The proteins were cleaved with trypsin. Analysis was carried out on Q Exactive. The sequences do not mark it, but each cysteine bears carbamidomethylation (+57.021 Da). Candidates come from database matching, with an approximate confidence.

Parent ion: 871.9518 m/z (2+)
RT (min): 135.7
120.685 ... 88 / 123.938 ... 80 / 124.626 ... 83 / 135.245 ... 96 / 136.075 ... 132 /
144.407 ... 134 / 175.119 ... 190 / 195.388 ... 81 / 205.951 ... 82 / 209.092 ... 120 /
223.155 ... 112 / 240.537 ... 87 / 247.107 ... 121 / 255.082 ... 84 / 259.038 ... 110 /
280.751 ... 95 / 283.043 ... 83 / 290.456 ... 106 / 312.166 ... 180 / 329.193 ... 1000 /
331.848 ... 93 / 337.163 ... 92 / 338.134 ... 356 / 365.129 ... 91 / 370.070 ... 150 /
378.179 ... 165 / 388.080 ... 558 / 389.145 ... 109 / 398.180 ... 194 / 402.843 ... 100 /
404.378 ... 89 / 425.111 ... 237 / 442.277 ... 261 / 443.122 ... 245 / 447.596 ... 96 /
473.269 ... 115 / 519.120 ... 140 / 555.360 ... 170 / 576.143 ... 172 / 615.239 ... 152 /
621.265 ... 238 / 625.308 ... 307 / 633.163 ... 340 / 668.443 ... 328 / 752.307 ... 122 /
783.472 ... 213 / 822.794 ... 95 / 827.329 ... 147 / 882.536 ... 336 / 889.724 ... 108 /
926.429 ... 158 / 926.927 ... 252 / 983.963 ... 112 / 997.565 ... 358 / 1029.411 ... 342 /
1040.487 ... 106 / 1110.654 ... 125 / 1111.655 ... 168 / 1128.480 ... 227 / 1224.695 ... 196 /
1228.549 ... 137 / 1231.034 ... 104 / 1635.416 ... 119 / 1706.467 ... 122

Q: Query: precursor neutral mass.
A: 1741.889 Da, from (m/z − 1.00728) × 2.

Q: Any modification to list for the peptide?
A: No.

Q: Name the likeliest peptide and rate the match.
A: EPEYNLDVDILLPGR
Assignment confidence: secure
Close rivals: none found

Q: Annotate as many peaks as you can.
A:
- 329.193: y3
- 997.565: y9
- 338.134: b3-H2O
- 882.536: y8
- 668.443: y6
- 442.277: y4
- 783.472: y7
- 1224.695: y11
- 175.119: y1
- 312.166: y3-NH3
- 555.360: y5
- 1111.655: y10+i
- 615.239: b5-H2O
- 136.075: imm(Y)
- 1110.654: y10
- 209.092: b2-H2O

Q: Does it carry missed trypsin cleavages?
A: No.